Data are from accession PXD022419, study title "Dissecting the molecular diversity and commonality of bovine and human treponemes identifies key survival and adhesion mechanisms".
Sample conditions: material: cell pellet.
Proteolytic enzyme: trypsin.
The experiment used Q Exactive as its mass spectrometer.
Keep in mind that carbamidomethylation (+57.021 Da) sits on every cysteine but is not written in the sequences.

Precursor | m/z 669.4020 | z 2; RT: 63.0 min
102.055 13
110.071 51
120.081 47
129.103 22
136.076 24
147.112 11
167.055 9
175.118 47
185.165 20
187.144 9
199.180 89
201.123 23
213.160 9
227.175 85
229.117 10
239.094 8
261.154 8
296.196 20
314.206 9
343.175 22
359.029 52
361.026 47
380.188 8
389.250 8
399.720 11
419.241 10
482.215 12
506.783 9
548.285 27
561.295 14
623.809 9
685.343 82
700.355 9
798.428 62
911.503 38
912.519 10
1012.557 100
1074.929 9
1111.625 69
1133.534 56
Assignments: imm. E = 102.06, imm. H = 110.07, y1+ = 175.12, internal LV-CO = 185.17, a2+ = 199.18, internal VT = 201.12, internal LV = 213.16, b2+ = 227.18, internal LVT-H2O = 296.20, internal LVT = 314.21, y5++ = 343.18, y6++ = 399.72, y3+ = 419.24, y8++ = 506.78, y4+ = 548.29, y5+ = 685.34, y6+ = 798.43, y7+ = 911.50, y8+ = 1012.56, y9+ = 1111.63
Ranked matches:
1. ILVTLLHEMIR (very high, 99%)
Modifications: none | Monoisotopic mass: 1336.7901 Da | Intensity explained: 68% | Bonds covered: 8 of 10 | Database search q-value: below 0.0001 | Residues whose order the peaks leave open: M9-I10